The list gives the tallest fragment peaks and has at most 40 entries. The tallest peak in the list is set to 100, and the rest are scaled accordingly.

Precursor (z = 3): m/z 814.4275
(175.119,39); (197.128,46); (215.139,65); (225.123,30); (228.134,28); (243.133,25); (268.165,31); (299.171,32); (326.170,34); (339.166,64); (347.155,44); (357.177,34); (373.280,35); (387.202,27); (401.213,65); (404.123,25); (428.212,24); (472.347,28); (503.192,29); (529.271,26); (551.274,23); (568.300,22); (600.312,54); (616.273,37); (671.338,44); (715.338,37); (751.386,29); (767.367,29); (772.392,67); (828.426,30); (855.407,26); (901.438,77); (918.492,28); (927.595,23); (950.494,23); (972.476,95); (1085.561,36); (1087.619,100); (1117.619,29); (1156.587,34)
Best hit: ALDVVADVAQDVQPAVVSITSTDK
Posterior probability: 0.60
Not ruled out: something else (0.40)
Neutral mass: 2440.261 Da
Fragment assignments: y5 (551.274), y7 (751.386), y11 (1117.619)
Looks chimeric with: VSVFAPVELESEALAETAAQPER, charge 3, m/z 815.08; its peaks: y1 (175.119), y3 (401.213), y4 (529.271), y5 (600.312), y7 (772.392), y8 (901.438), y9 (972.476), y10 (1085.561)

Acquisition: Organism(s): Schistosoma mansoni. Recorded for this sample: material: male posterior third (back end); time: adult, 45 days after mouse infection; sex: male. Proteins were digested with trypsin.